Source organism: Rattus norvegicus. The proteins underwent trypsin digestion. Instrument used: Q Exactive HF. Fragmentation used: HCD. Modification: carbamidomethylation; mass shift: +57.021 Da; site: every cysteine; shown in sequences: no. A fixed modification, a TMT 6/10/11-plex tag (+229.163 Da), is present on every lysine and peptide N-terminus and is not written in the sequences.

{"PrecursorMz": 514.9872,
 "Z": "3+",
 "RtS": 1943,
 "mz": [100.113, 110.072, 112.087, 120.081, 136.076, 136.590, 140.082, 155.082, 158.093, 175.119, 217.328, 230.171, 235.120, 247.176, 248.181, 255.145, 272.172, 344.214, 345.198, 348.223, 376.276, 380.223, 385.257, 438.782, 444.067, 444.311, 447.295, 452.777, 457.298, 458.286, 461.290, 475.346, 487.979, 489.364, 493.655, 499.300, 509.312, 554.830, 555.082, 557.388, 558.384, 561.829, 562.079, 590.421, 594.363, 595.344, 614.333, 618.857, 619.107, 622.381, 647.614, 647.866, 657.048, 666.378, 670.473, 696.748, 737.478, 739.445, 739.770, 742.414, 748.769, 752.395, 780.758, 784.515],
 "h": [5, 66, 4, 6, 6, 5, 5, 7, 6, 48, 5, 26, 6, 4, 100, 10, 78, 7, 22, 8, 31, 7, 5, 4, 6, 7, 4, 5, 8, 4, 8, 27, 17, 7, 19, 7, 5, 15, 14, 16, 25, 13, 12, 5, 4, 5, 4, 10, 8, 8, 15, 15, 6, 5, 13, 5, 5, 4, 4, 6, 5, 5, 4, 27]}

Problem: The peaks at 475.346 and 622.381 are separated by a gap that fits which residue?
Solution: A difference of 147.035 is observed; it matches methionine (M) with oxidation, residue mass 147.035.

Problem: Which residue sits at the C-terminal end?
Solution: K, lysine.

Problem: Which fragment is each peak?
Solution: 376.276 y1 | 475.346 y2 | 622.381 y3 | 380.223 y4++ | 557.388 b3 | 670.473 b4 | 784.515 b5 | 461.290 b6++ | 558.384 y3-CH4SO | 742.414 y4-NH3 | 348.223 y4-CH4SO++ | 452.777 b6-NH3++ | 493.655 prec-CH4SO+++ | 509.312 prec-NH3+++ | 110.072 Imm-H | 230.171 whole tag

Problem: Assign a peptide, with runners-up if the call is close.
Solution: TLLLNHM[Oxidation]VK [0.99]

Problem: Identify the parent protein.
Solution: Transforming growth factor-beta-induced protein ig-h3 (Tgfbi, D4A8G5), residues 433 to 441.

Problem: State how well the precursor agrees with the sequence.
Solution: The computed m/z is 514.9862; the error is therefore +1.8 ppm.

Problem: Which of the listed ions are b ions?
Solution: b3, b4, b5 and b6.